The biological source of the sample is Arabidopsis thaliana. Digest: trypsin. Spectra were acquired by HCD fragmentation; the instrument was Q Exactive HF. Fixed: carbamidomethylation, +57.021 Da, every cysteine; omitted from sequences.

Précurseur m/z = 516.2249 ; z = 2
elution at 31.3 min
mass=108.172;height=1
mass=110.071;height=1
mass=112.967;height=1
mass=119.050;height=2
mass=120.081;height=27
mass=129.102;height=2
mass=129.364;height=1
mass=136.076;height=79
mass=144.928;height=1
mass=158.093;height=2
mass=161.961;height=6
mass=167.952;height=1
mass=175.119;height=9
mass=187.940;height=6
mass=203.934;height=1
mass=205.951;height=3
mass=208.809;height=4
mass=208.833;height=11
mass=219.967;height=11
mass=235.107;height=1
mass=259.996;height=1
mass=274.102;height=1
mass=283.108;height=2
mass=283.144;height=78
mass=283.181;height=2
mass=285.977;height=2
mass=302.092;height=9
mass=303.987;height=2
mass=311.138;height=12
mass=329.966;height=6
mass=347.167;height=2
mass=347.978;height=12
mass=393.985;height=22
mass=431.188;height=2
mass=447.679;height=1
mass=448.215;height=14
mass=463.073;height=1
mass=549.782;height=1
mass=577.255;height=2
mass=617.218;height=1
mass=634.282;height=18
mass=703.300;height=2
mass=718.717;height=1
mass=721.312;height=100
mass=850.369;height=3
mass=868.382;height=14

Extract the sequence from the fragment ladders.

From precursor m/z 516.2249 and charge 2+, the neutral mass comes to 1030.435 Da.

Beginning at water plus a proton (19.018), read the y ions from the C-terminus:
y1 175.119: +156.101 = R
y3 347.167: +172.048 = a gap consistent with D + G
y4 448.215: +101.048 = T
y5 577.255: +129.040 = E
y6 634.282: +57.027 = G
y7 721.312: +87.030 = S
y8 868.382: +147.070 = F
MH+ exceeds the last y ion by 163.06, corresponding to Y

Putting the steps together: YFSGET[gap 172.048]R. This is not a full sequence.

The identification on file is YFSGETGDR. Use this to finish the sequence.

172.048 = GD (calculated 172.048)
Its calculated mass is 1030.436 Da, and the precursor gives 1030.435.

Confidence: 0.99
Assignments: 175.12 -> y1; 347.17 -> y3; 448.22 -> y4; 577.26 -> y5; 634.28 -> y6; 721.31 -> y7; 868.38 -> y8; 311.14 -> b2; 158.09 -> y1-NH3; 431.19 -> y4-NH3; 703.30 -> y7-H2O; 850.37 -> y8-H2O; 283.14 -> a2; 235.11 -> int. FS; 274.10 -> int. SGE; 120.08 -> imm F; 136.08 -> imm Y